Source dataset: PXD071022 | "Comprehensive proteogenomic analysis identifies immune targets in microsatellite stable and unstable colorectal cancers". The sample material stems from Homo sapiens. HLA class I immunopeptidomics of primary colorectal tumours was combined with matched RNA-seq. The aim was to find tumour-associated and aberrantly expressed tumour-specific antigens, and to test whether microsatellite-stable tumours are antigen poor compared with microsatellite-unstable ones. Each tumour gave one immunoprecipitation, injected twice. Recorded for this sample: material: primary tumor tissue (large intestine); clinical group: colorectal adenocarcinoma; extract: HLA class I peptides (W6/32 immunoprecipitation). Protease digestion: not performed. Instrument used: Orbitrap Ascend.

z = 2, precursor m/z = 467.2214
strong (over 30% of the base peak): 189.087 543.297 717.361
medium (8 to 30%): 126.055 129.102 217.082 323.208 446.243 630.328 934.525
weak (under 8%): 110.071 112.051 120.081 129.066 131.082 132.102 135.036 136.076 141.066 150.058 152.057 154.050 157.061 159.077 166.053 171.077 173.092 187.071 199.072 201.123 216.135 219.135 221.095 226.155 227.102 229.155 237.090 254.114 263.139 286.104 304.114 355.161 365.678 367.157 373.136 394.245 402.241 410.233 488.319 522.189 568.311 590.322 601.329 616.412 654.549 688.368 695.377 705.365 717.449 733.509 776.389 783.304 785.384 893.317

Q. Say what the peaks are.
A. 150.058 y1, 221.095 y2, 446.243 y4, 543.297 y5, 630.328 y6, 717.361 y7, 217.082 b2, 304.114 b3, 199.072 b2-H2O, 286.104 b3-H2O, 373.136 b4-H2O, 189.087 a2, 226.155 int. PK, 323.208 int. PPK, 394.245 int. PPKA

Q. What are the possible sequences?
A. SESSPPKAM (0.99)

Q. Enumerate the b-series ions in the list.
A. b2 and b3.

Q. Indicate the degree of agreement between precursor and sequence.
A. m/z (calc) = 467.2209; error = +1.0 ppm.

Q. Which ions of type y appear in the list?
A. y1, y2, y4, y5, y6 and y7.

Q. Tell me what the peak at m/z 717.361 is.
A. The ion y7 gives the peak at m/z 717.361; it corresponds to the last 7 residues (SSPPKAM), charge 1+.